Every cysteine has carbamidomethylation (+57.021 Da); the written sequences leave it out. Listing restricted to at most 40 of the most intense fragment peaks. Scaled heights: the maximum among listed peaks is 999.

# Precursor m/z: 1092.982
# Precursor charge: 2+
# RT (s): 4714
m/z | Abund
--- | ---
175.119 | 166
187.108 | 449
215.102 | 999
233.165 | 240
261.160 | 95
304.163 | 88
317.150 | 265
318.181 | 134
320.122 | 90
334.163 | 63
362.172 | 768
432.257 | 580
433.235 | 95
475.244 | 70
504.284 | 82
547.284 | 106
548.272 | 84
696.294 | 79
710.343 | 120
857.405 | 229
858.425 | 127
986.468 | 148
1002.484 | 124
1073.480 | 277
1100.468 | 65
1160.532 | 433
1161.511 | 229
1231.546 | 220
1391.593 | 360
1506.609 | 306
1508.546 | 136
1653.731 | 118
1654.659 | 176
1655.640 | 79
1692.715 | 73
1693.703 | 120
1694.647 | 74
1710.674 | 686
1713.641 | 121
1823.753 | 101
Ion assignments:
  175.119 y1
  187.108 a2
  215.102 b2
  233.165 internal-FI-28
  261.160 internal-FI
  304.163 y2
  318.181 internal-FIG
  320.122 internal-GFD
  362.172 b3
  432.257 y3
  547.284 y4
  696.294 y11^2
  710.343 y5
  857.405 y6
  986.468 y7
  1073.480 y8
  1160.532 y9
  1231.546 y10
  1391.593 y11
  1506.609 y12
  1692.715 y14-18
  1693.703 y14-17
  1710.674 y14
Putative peptide: DVFIGFDCASSEFYDKER (weak, 50%) / DVFLGFDCASSEFYDKER (weak, 50%)

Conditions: Taxon: Streptococcus pneumoniae TIGR4. Conditions of this sample: strain: TIGR4; material: purified 70S ribosome; extract: in-gel trypsin digest, three gel slices. Enzyme: trypsin. These spectra were measured on Q Exactive HF.